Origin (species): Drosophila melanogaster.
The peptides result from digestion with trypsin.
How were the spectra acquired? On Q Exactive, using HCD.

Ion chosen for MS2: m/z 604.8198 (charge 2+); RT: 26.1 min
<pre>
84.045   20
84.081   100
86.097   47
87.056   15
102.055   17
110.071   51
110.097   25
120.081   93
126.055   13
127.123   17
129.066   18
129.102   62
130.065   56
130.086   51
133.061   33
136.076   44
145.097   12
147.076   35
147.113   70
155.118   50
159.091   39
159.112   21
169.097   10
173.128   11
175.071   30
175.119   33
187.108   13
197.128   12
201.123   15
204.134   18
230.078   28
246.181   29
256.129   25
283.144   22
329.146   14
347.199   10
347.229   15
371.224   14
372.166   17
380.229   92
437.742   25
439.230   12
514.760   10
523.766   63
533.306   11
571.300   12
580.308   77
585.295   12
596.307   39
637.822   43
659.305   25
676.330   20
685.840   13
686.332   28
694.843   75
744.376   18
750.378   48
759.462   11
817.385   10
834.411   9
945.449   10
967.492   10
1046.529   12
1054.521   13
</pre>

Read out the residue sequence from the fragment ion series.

The precursor has m/z 604.8198 and charge 2+, which gives a neutral mass of 1207.625 Da.

y ions: C-terminus first, starting mass water plus a proton (19.018):
y1 147.113: +128.095 = K
y2 246.181: +99.068 = V
y3 347.229: +101.048 = T
y4 533.306: +186.077 = W
y ion 967.492: +434.186 = a gap (residues unknown)
y ion 1054.521: +87.029 = S
Remainder from the last y ion to MH+: 154.11 = K with the terminal +26.02

The b-ion series, read from the N-terminus, with a start of 1.007 (one proton):
b1 155.118: +154.111 = K with the terminal +26.02
b ion 676.330: +521.212 = a gap (residues unknown)

So far the sequence reads [Delta:H(2)C(2)]-KS{434.186}WTVK, with masses in place of the unread parts.

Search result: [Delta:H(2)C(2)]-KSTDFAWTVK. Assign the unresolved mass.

434.186: TDFA, 434.180 by calculation
Peptide mass: 1207.624 Da (calculated).

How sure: 0.85
Ion assignments:
84.08 → immonium K-NH3
120.08 → immonium F
127.12 → a1
129.10 → y1-H2O
130.09 → y1-NH3
147.11 → y1
155.12 → b1
159.09 → immonium W
246.18 → y2
347.23 → y3
533.31 → y4
596.31 → precursor-NH3++
659.31 → b6-NH3
676.33 → b6
945.45 → b8-H2O
967.49 → y8
1054.52 → y9